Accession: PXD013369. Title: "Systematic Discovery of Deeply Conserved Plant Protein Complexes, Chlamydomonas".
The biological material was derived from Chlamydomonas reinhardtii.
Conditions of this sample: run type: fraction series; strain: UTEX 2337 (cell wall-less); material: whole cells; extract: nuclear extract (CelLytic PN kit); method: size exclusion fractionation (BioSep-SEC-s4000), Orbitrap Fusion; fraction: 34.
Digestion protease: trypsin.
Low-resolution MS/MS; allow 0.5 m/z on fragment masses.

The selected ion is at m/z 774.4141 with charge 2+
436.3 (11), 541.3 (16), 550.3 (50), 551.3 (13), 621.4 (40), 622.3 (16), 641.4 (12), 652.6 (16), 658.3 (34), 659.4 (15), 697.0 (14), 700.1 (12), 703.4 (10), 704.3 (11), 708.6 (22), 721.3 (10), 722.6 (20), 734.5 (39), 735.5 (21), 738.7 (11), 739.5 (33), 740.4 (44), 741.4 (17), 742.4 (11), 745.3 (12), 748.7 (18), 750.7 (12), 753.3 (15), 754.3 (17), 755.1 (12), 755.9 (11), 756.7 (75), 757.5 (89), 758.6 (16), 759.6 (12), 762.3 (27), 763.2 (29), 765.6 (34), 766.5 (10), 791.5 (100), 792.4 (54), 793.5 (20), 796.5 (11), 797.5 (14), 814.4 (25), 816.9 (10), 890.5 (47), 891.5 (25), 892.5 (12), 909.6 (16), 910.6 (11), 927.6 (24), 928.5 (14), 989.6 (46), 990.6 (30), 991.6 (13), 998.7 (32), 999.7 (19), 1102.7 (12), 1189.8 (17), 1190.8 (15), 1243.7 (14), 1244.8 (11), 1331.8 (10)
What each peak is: y4 436.3 | b5-H2O 541.3 | y5 550.3 | y5 isotope 551.3 | y6 621.4 | y6 isotope 622.3 | b6-NH3 641.4 | b6 658.3 | b6 isotope 659.4 | y7 734.5 | y7 isotope 735.5 | b7-H2O 739.5 | b7-NH3 740.4 | b7-NH3 isotope 741.4 | b7 757.5 | b7 isotope 758.6 | prec-H2O 2+ 765.6 | y8 791.5 | y8 isotope 792.4 | b8-H2O 796.5 | b8-NH3 797.5 | b8 814.4 | y9 890.5 | y9 isotope 891.5 | b9-H2O 909.6 | b9 927.6 | b9 isotope 928.5 | y10 989.6 | y10 isotope 990.6 | b10 998.7 | b10 isotope 999.7 | y11 1102.7 | y12 1189.8 | y12 isotope 1190.8 | b12 1243.7 | b12 isotope 1244.8
Match: NLMSIVVGLANMSAK
Estimated confidence: 99%
Formula: C66H118N18O20S2
Theoretical neutral mass: 1546.8211 Da
Taxon: Chlamydomonas reinhardtii
Measured neutral mass: 1546.814 Da